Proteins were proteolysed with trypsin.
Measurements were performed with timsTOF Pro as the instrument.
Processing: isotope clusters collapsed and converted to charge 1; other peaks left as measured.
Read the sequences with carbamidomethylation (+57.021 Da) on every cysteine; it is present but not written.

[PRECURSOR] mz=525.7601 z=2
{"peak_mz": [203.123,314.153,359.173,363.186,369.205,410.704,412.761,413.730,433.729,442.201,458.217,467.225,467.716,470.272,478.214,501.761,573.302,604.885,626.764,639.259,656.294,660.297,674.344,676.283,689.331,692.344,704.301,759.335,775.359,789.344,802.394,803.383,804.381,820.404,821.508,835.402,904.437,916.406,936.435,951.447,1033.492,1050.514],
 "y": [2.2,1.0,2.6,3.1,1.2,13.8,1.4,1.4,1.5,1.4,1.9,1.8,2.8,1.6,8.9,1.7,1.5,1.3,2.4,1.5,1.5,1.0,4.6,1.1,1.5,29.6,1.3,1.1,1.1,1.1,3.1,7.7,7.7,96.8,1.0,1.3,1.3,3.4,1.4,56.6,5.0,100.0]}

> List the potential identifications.
1. VMQK[+86.0368]DSEK, probability 0.90

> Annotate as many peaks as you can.
a2	203.123
b3	359.173
y3	363.186
y6 2+	410.704
y7-H2O 2+	467.225
y7-NH3 2+	467.716
y4	478.214
b4	573.302
y5	692.344
b6	775.359
y6-H2O	802.394
y6-NH3	803.383
y6-NH3 isotope	804.381
y6	820.404
y7	951.447
precursor	1050.514